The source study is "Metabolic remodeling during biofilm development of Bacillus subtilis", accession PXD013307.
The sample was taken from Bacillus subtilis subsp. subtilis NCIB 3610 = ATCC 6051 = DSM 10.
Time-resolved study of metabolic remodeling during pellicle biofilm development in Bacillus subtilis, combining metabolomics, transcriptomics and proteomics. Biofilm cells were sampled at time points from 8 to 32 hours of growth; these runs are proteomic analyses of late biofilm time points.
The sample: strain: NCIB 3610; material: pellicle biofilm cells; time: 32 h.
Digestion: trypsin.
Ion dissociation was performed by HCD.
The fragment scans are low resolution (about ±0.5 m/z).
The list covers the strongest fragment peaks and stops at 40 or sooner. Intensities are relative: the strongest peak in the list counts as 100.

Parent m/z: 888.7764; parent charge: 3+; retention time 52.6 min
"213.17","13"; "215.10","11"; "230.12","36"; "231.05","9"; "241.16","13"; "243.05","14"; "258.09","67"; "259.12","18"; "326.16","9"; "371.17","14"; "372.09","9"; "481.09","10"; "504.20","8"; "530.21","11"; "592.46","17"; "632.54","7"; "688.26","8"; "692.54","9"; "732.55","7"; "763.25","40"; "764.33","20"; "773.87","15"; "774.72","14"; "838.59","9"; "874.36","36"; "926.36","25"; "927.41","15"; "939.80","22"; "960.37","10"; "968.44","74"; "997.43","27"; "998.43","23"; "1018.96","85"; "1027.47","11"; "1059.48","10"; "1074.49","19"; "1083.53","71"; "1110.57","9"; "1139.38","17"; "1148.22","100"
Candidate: IQHPVAAENVFGMC(cam)IAYPNTYIR
Chance of being right: 90%
Could also be: none
Modifications: carbamidomethylation on C14
Elemental formula: C120H182N32O33S2
Calculated mass: 2663.2988 Da
Explained intensity: 18%
Bonds covered: 7 of 22
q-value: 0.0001
Measured neutral mass: 2663.307 Da
Peak identities: 763.25 y6 | 997.43 y8 | 926.36 y7 | 764.33 y6 M+1 | 927.41 y7 M+1 | 530.21 b10 2+ | 960.37 b9 | 1059.48 b10 | 1110.57 y9 | 632.54 b12 2+